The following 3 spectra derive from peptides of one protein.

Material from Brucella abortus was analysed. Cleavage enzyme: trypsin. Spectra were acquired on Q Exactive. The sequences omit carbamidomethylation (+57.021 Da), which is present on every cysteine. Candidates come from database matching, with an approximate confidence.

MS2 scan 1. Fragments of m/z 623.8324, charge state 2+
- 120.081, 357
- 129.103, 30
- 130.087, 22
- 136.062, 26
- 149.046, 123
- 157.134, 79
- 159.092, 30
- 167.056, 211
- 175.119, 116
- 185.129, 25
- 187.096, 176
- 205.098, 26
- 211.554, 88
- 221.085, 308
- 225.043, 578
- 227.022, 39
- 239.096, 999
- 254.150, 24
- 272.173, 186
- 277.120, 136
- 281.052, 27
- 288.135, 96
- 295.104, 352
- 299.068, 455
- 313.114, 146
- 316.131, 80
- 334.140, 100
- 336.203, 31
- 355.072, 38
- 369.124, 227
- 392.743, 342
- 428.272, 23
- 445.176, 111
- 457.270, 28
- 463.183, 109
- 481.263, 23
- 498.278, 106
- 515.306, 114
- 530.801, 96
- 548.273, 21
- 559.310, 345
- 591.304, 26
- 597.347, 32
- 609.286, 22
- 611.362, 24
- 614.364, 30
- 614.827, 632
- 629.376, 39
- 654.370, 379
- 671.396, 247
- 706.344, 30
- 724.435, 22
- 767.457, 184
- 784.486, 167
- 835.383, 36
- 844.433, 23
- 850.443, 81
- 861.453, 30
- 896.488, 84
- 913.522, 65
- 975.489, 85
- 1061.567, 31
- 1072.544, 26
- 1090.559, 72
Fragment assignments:
- 175.119: y(1) +R
- 272.173: y(2) +P
- 428.272: y(3) +R
- 515.306: y(4) +S
- 671.396: y(6) +GV
- 336.203: y(6)^2+
- 784.486: y(7) +L
- 392.743: y(7)^2+
- 913.522: y(8) +E
- 457.270: y(8)^2+
- 530.801: y(9)^2+ +F
- 559.310: y(10)^2+ +G
- 334.140: b(3) +EGF
- 463.183: b(4) +E
- 975.489: b(9)
- 1072.544: b(10) +P
- 498.278: y(4)-NH3
- 597.347: y(5)-NH3
- 654.370: y(6)-NH3
- 767.457: y(7)-NH3
- 896.488: y(8)-NH3
- 316.131: b(3)-H2O
- 445.176: b(4)-H2O
- 614.827: parent-H2O^2+
- 205.098: internal GF
- 277.120: internal FE
- 120.081: imm F
Proposed peptide: EGFELGVSRPR (prob. 99%)

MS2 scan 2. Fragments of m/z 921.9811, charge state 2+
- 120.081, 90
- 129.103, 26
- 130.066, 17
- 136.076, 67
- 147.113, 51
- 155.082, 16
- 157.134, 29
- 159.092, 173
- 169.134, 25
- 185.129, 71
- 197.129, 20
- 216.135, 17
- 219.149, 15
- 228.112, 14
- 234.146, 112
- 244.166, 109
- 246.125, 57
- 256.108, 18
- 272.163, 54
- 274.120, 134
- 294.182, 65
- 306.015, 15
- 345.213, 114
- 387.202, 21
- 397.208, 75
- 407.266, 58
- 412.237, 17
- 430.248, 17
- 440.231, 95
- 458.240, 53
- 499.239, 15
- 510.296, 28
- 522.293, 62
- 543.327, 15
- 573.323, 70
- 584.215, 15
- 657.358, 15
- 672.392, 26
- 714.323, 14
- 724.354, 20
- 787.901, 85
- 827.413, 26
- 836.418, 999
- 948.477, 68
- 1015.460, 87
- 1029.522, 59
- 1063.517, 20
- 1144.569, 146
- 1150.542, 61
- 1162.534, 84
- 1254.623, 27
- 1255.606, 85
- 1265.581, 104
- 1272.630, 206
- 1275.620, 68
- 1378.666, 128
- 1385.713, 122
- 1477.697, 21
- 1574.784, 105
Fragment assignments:
- 147.113: y(1) +K
- 244.166: y(2) +P
- 345.213: y(3) +T
- 573.323: y(5) +EV
- 672.392: y(6) +V
- 1144.569: y(10)
- 1272.630: y(11) +Q
- 1385.713: y(12) +I
- 185.129: b(2) +AL
- 272.163: b(3) +S
- 458.240: b(4) +W
- 129.103: y(1)-H2O
- 1254.623: y(11)-H2O
- 1255.606: y(11)-NH3
- 440.231: b(4)-H2O
- 157.134: a(2)
- 387.202: internal LSW
- 159.092: imm W
Proposed peptide: ALSWIQDDELVEVTPK (prob. 99%)

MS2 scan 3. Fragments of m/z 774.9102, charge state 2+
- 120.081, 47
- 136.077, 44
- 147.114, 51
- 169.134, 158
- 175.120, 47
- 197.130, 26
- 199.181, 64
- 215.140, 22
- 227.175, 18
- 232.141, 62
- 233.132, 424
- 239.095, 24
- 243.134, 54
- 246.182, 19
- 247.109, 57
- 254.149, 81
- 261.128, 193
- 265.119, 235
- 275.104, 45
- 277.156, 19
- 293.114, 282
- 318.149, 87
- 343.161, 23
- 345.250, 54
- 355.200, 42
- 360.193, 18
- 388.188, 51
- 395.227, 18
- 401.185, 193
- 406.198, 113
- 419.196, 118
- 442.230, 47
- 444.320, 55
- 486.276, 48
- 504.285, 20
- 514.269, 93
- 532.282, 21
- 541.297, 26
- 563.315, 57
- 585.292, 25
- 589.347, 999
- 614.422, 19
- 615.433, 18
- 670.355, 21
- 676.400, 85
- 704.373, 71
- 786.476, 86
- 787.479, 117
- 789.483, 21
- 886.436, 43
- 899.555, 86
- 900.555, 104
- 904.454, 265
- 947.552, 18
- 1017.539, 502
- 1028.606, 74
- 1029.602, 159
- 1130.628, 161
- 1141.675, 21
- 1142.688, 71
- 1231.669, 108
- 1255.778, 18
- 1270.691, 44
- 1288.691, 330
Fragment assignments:
- 175.120: y(1) +R
- 232.141: y(2) +G
- 589.347: y(5) +PFL
- 704.373: y(6) +D
- 904.454: y(8) +EA
- 1017.539: y(9) +L
- 1130.628: y(10) +I
- 1231.669: y(11) +T
- 1288.691: y(12) +G
- 261.128: b(2) +M[Oxidation]I
- 318.149: b(3) +G
- 419.196: b(4) +T
- 532.282: b(5) +I
- 886.436: y(8)-H2O
- 1270.691: y(12)-H2O
- 197.130: b(2)-CH4SO
- 254.149: b(3)-CH4SO
- 355.200: b(4)-CH4SO
- 401.185: b(4)-H2O
- 514.269: b(5)-H2O
- 233.132: a(2)
- 504.285: a(5)
- 199.181: internal IL-CO
- 215.140: internal TI
- 227.175: internal IL
- 243.134: internal LE
- 120.081: imm F
Proposed peptide: M[Oxidation]IGTILEADPFLGR (prob. 99%)
Further peaks fit a co-eluting peptide: EYLIELGDAVVVVK (2+, m/z 773.94): y(1) 147.114, y(2) 246.182, b(2) 293.114, y(3) 345.250, b(3) 406.198, y(4) 444.320, y(6) 614.422, y(8) 786.476, y(9) 899.555, y(10) 1028.606

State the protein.
Large ribosomal subunit assembly factor BipA (bipA, Q578Z6).

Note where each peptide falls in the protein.
MIGTILEADPFLGR (205-218), EGFELGVSRPR (375-385), ALSWIQDDELVEVTPK (567-582).

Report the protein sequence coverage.
Together they cover 41 out of 608 residues (7%).